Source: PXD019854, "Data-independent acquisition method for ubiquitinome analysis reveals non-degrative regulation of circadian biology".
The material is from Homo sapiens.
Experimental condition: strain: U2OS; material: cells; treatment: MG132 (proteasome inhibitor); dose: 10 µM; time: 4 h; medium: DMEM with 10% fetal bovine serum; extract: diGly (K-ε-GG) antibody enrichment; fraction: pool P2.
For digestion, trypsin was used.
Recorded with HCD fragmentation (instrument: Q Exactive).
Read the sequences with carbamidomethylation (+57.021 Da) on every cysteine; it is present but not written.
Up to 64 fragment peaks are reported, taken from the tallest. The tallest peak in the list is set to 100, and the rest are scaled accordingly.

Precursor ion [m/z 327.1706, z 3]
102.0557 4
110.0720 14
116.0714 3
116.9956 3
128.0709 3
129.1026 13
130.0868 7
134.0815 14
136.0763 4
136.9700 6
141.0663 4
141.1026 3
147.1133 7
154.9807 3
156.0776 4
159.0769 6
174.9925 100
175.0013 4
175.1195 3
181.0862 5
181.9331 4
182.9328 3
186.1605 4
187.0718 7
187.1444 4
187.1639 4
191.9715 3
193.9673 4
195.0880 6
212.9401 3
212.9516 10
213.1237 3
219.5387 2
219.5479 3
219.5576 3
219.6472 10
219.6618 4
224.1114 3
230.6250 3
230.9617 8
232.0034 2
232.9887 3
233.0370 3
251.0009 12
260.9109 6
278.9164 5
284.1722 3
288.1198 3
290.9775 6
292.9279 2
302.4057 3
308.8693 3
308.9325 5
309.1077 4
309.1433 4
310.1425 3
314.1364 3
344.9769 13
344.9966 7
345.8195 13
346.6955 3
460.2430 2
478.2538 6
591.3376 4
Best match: TGETIHGHK
Posterior probability: 0.90
Theoretical neutral mass: 978.4883 Da | Precursor mass error: +1.7 ppm | Bonds covered: 6 of 8 | Order not fixed by the main ion series: T1-G2, H6-G7
Peak identities:
m/z 102.06: immonium E
m/z 110.07: immonium H
m/z 129.10: y1-H2O
m/z 130.09: y1-NH3
m/z 141.07: b2-H2O
m/z 147.11: y1
m/z 159.08: b2
m/z 284.17: y2
m/z 288.12: b3
m/z 346.70: y6++
m/z 460.24: y4-H2O
m/z 478.25: y4
m/z 591.34: y5